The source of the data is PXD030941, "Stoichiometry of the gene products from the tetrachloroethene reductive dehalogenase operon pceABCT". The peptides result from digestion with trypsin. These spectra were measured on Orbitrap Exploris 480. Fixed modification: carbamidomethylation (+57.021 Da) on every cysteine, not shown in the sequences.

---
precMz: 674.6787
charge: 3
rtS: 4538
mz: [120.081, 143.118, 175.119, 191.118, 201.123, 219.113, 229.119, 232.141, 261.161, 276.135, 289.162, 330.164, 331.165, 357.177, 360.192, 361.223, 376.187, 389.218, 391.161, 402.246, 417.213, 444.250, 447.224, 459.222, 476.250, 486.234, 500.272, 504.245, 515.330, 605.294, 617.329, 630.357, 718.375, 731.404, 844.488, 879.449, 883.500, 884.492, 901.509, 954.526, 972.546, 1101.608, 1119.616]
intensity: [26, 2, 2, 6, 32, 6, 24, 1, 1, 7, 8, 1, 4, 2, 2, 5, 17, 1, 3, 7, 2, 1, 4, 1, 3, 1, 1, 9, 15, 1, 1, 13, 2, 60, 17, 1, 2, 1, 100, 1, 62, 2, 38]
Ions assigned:
m/z 120.08: imm. F
m/z 175.12: y1
m/z 289.16: y2
m/z 402.25: y3
m/z 879.45: y8
Plausible peptides:
#1 MQEISLAIQEGAMAFLNR | possible
Neutral mass: 2021.014 Da
Probable second peptide in the scan: DIFAGITDIIGGR (2+, m/z 674.37): b2 229.12, y2 232.14, b3 376.19, b4 447.22, b5 504.25, y5 515.33, b6 617.33, y6 630.36, b7 718.38, y7 731.40, y8 844.49, y9 901.51, y10 972.55, y11 1119.62